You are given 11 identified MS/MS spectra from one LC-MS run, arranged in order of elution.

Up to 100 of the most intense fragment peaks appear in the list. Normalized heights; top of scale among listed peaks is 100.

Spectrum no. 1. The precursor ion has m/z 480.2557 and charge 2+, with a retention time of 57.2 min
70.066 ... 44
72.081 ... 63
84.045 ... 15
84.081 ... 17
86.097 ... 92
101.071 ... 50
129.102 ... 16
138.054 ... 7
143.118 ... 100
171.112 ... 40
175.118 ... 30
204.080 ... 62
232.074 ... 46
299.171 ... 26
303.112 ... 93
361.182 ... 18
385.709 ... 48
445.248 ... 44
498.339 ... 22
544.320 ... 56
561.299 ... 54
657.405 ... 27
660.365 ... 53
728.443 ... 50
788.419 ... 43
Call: C[+57.0215]AALVAAGAR [firm, 99%]
Matched intensity: 50%
Backbone bonds with an ion: 5 of 9
Fragment annotation: 72.081 is imm(V); 86.097 is imm(L/I); 175.118 is y1; 204.080 is a2; 232.074 is b2; 303.112 is b3; 445.248 is y5; 544.320 is y6; 657.405 is y7; 728.443 is y8
Probable co-eluting peptide: AVQVTVGER/2 at m/z 479.77, with 171.112 is b2; 299.171 is b3; 361.182 is y3; 561.299 is y5; 660.365 is y6

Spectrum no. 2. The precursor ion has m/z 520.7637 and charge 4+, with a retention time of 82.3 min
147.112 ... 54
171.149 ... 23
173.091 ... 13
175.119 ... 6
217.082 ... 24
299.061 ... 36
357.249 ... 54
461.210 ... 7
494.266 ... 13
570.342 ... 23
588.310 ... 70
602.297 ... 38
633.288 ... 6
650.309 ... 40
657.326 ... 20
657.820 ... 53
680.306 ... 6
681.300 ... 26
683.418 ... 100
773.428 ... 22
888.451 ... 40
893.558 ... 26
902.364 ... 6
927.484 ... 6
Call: TKEQYVQSEVDGKPTGWK [good, 90%]
Matched intensity: 53%
Backbone bonds with an ion: 7 of 17
Fragment annotation: 147.112 is y1; 217.082 is internal SE; 494.266 is y9(2+); 588.310 is y5; 602.297 is y11(2+); 633.288 is b5-17; 650.309 is b5; 657.326 is y12-18(2+); 657.820 is y12-17(2+); 773.428 is y7; 888.451 is y8

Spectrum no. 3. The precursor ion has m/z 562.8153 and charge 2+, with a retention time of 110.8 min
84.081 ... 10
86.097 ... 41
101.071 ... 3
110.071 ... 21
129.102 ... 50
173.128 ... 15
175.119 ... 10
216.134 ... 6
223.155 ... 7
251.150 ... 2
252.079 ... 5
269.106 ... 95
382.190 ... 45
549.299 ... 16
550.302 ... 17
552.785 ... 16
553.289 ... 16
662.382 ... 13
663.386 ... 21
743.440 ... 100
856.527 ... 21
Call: MHIPSSALIR [good, 90%]
Matched intensity: 64%
Backbone bonds with an ion: 3 of 9
Fragment annotation: 86.097 is imm(L/I); 110.071 is imm(H); 175.119 is y1; 223.155 is internal HI-28; 251.150 is internal HI; 269.106 is b2; 382.190 is b3; 743.440 is y7; 856.527 is y8

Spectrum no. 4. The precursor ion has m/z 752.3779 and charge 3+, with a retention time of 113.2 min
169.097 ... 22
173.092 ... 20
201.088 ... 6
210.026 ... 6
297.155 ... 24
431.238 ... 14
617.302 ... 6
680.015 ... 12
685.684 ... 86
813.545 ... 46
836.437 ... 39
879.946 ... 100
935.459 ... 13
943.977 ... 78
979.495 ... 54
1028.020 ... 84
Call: AEPAQSGLARPDNAFLADQQR [good, 90%]
Matched intensity: 90%
Backbone bonds with an ion: 7 of 20
Fragment annotation: 169.097 is internal PA; 173.092 is a2; 201.088 is b2; 297.155 is internal PAQ; 431.238 is y3; 617.302 is y5; 685.684 is y19(3+); 836.437 is y15(2+); 879.946 is y16(2+); 935.459 is y17-17(2+); 943.977 is y17(2+); 979.495 is y18(2+); 1028.020 is y19(2+)

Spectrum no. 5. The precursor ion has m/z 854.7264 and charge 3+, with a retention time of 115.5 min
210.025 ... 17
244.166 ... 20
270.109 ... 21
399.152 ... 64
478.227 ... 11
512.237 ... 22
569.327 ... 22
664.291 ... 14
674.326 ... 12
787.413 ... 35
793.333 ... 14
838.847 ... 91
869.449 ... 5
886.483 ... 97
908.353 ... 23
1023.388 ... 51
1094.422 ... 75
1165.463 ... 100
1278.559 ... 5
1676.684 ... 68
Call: C[+57.0215]KATVNLVPGDEIAADDEGESESR [good, 90%]
Matched intensity: 92%
Backbone bonds with an ion: 10 of 23
Fragment annotation: 270.109 is internal PGD; 399.152 is internal PGDE; 478.227 is y4; 512.237 is internal PGDEI; 664.291 is y6; 674.326 is b6; 787.413 is b7; 793.333 is y7; 838.847 is y16(2+); 869.449 is b8-17; 886.483 is b8; 908.353 is y8; 1023.388 is y9; 1094.422 is y10; 1165.463 is y11; 1676.684 is y16

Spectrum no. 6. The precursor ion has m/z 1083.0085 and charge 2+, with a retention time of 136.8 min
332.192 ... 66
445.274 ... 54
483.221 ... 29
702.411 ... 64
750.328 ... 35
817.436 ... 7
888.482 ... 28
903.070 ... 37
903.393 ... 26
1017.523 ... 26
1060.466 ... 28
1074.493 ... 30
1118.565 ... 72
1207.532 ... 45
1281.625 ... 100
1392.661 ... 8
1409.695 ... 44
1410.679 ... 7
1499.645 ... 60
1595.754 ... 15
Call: [-17.0265]-QKQDSWQYTEADGTVLGQK [firm, 99%]
Matched intensity: 69%
Backbone bonds with an ion: 11 of 18
Fragment annotation: 332.192 is y3; 445.274 is y4; 483.221 is b4; 702.411 is y7; 817.436 is y8; 888.482 is y9; 1017.523 is y10; 1074.493 is prec-17(2+); 1118.565 is y11; 1281.625 is y12; 1392.661 is y13-17; 1409.695 is y13; 1595.754 is y14

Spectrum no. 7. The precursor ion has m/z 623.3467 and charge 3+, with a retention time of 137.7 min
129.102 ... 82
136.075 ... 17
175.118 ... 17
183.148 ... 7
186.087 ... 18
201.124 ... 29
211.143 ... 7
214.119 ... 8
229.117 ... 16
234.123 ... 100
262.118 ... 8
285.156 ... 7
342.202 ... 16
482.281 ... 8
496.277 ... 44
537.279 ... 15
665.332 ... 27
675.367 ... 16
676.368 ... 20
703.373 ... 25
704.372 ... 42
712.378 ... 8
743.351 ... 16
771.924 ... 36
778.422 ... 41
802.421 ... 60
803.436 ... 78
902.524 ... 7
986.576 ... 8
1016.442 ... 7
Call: KMRHPLEVVLQYAQR [good, 90%]
Matched intensity: 22%
Backbone bonds with an ion: 5 of 14
Fragment annotation: 136.075 is imm(Y); 175.118 is y1; 342.202 is internal LEV; 496.277 is b8(2+); 537.279 is y4; 665.332 is y5; 778.422 is y6

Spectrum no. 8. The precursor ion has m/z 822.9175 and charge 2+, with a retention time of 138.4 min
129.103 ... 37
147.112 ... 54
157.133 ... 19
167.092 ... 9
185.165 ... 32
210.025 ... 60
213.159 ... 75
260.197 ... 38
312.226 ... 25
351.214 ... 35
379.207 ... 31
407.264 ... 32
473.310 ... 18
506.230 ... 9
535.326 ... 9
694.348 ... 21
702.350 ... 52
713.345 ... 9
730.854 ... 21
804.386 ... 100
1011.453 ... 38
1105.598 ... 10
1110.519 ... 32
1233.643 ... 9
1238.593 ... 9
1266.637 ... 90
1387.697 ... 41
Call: ALGHGMQC[+57.0215]GVVQFIK [firm, 99%]
Matched intensity: 55%
Backbone bonds with an ion: 8 of 14
Fragment annotation: 129.103 is y1-18; 147.112 is y1; 157.133 is a2; 260.197 is y2; 351.214 is a4; 379.207 is b4; 407.264 is y3; 506.230 is b10(2+); 535.326 is y4; 702.350 is y12(2+); 730.854 is y13(2+); 1011.453 is b10; 1110.519 is b11; 1238.593 is b12; 1266.637 is y11

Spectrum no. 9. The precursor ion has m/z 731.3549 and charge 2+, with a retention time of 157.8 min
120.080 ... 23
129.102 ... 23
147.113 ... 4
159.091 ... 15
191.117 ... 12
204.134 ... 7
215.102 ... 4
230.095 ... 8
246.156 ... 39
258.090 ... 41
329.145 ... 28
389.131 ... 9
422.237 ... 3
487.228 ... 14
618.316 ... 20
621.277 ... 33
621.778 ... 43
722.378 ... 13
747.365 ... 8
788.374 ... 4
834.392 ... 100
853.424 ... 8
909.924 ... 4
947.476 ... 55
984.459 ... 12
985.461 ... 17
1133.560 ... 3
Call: VDNWLSESGLDAR [firm, 99%]
Matched intensity: 50%
Backbone bonds with an ion: 7 of 12
Fragment annotation: 159.091 is imm(W); 215.102 is b2; 246.156 is y2; 329.145 is b3; 618.316 is y6; 747.365 is y7; 834.392 is y8; 947.476 is y9; 1133.560 is y10
Probable co-eluting peptide: FAPC[+57.0215]MMGSGVFAGK/2 at m/z 730.33, with 147.113 is y1; 204.134 is y2; 422.237 is y4; 722.378 is y8; 853.424 is y9; 984.459 is y10

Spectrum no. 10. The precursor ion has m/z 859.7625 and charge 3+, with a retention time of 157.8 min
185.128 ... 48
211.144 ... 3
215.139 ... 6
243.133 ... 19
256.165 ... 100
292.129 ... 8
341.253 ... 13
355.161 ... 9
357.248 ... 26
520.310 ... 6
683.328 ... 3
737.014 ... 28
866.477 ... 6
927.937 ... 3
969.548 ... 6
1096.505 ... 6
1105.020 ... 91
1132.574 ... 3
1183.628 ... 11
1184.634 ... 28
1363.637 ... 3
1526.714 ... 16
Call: LAALPEQTQVYC[+57.0215]AHEYTLSNLR [good, 90%]
Matched intensity: 67%
Backbone bonds with an ion: 8 of 21
Fragment annotation: 185.128 is b2; 211.144 is internal LP; 215.139 is internal TL; 256.165 is b3; 355.161 is internal PEQ; 866.477 is y7; 927.937 is y15(2+); 1096.505 is y18-17(2+); 1105.020 is y18(2+); 1132.574 is y9; 1363.637 is y11; 1526.714 is y12

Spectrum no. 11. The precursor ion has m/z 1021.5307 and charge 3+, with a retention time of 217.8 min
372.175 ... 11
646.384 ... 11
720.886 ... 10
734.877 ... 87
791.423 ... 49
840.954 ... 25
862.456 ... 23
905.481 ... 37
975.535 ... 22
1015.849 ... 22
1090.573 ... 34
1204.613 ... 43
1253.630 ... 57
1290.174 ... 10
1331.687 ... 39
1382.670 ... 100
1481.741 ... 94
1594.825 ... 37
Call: IEELGIHTNPNLHLVEYDLTDLSASIR [good, 90%]
Matched intensity: 97%
Backbone bonds with an ion: 11 of 26
Fragment annotation: 372.175 is b3; 646.384 is y6; 734.877 is b13(2+); 791.423 is b14(2+); 840.954 is b15(2+); 862.456 is y8; 905.481 is b16(2+); 975.535 is y9; 1015.849 is prec-17(3+); 1090.573 is y10; 1204.613 is y21(2+); 1253.630 is y11; 1331.687 is b12; 1382.670 is y12; 1481.741 is y13; 1594.825 is y14

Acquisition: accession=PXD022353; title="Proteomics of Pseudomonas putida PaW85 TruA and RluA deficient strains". The analysed material came from Pseudomonas putida KT2440. Recorded for this sample: strain: PaW85 (KT2440 isogenic); material: whole cells; genotype: truA deletion; medium: M9 glucose + casamino acids; time: mid-log phase. Digestion of the proteins employed trypsin. The mass spectrometer was LTQ Orbitrap XL.